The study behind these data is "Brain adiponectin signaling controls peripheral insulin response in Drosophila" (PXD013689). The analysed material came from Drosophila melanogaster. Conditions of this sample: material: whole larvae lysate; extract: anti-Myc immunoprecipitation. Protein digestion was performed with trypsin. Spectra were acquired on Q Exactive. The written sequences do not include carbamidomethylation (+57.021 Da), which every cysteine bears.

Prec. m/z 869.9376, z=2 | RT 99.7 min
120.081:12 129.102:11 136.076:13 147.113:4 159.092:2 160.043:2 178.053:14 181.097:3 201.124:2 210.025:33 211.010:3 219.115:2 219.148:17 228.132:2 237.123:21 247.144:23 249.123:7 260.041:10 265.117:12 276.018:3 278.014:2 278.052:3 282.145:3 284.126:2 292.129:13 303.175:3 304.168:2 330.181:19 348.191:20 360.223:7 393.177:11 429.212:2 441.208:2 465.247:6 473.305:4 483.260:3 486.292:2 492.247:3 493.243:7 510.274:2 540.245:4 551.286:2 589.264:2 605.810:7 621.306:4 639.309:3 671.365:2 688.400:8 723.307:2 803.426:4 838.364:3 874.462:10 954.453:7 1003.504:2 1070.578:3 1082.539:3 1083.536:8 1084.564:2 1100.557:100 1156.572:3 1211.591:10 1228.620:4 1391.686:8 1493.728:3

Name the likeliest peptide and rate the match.
VFTYQPEADNTLNVK
Posterior probability: 99%

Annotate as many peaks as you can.
imm F = 120.08 | y1-H2O = 129.10 | imm Y = 136.08 | y1 = 147.11 | a2 = 219.15 | internal LN = 228.13 | internal TY-CO = 237.12 | b2 = 247.14 | internal FT = 249.12 | internal TY = 265.12 | internal YQ = 292.13 | b3-H2O = 330.18 | b3 = 348.19 | y3 = 360.22 | internal TYQ = 393.18 | y4 = 473.31 | b4-H2O = 493.24 | internal FTYQ = 540.25 | y11-H2O++ = 605.81 | b5-H2O = 621.31 | b5 = 639.31 | y6-NH3 = 671.37 | y6 = 688.40 | y7 = 803.43 | y8 = 874.46 | y9 = 1003.50 | y10-H2O = 1082.54 | y10-NH3 = 1083.54 | y10 = 1100.56 | y11-NH3 = 1211.59 | y11 = 1228.62 | y12 = 1391.69

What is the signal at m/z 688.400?
m/z 688.400 is due to y6, that is, the last 6 residues (NTLNVK), charge 1+.

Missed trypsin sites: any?
It has none.

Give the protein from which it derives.
Nucleolar protein 58 (nop5, Q9VM69), residues 426 to 440 (shared; other genes: 1).